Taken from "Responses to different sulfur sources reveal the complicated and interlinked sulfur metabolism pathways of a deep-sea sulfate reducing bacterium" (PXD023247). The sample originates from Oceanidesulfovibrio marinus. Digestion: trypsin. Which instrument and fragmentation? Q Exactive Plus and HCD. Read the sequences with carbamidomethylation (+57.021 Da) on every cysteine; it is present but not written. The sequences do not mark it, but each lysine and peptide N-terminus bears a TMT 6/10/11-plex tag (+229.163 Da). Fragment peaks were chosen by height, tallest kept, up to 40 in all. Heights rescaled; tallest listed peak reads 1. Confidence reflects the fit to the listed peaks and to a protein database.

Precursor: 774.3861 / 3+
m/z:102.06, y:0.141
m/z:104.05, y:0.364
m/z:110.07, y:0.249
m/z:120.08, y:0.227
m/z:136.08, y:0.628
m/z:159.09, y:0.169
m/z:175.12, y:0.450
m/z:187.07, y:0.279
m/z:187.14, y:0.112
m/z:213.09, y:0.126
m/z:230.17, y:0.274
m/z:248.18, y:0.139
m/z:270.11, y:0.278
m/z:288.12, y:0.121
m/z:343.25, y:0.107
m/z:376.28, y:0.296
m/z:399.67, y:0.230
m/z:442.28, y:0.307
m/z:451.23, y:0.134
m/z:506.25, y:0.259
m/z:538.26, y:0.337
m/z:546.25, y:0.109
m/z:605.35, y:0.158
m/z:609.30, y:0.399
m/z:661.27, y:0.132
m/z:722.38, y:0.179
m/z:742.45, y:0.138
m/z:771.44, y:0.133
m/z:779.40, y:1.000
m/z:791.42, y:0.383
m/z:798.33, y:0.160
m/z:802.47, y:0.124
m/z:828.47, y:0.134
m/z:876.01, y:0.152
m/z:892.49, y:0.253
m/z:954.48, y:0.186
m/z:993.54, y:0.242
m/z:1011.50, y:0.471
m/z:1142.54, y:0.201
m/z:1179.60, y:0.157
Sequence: AM[Oxidation]LTEYGMGETLGLASFER
Certainty: very high
Mods: oxidation on M2
Theoretical neutral mass: 2320.1282 Da
Precursor mass error: +3.6 ppm
Share of listed intensity explained: 67%
Protein: ATP-dependent zinc metalloprotease FtsH (ftsH, A0A6P1ZDY7)
Protein positions: 524-542
Peak labels: y1 175.12, y3 451.23, y4 538.26, y5 609.30, y6 722.38, y7 779.40, y8 892.49, y9 993.54, y11 1179.60, b5 791.42, b6 954.48, b7 1011.50, b8 1142.54, int GE 187.07, int GET-H2O 270.11, int GET 288.12, imm E 102.06, imm M 104.05, imm F 120.08, imm Y 136.08, whole tag 230.17